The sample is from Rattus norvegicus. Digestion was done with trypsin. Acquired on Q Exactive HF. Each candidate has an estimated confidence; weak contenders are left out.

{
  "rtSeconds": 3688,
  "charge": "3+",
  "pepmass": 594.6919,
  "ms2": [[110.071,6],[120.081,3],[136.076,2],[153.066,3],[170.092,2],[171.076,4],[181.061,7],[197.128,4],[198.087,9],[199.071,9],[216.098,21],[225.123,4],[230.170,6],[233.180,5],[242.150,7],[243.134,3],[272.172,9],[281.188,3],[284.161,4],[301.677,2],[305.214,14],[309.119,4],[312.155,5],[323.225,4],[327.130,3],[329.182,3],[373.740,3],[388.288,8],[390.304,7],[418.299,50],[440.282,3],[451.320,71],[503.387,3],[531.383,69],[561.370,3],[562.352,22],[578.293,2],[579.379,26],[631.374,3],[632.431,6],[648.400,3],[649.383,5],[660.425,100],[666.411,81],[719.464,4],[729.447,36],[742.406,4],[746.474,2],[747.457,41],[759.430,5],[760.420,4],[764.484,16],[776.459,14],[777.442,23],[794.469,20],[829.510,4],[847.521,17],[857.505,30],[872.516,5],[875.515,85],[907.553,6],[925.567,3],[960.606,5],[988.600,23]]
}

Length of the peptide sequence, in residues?
10 amino acid residues.

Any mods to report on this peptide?
Yes (a TMTpro tag on the N-terminus and a TMTpro tag on K10).

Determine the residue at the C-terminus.
Lysine, K.

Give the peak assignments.
451.320: y1 +K[TMTpro]
579.379: y2 +Q
666.411: y3 +S
794.469: y4 +Q
907.553: y5 +L
418.299: b1 +[TMTpro]-L
531.383: b2 +L
660.425: b3 +E
747.457: b4 +S
875.515: b5 +Q
988.600: b6 +L
561.370: y2-H2O
562.352: y2-NH3
648.400: y3-H2O
649.383: y3-NH3
776.459: y4-H2O
777.442: y4-NH3
729.447: b4-H2O
857.505: b5-H2O
390.304: a1
503.387: a2
632.431: a3
719.464: a4
847.521: a5
960.606: a6
198.087: internal-SQ-H2O
216.098: internal-SQ
225.123: internal-LE-H2O
242.150: internal-QL
243.134: internal-LE
329.182: internal-SQL
305.214: cleaved tag

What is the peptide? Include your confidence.
1. [TMTpro]-LLESQLQSQK[TMTpro] | confident

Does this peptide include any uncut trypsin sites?
No missed cleavages.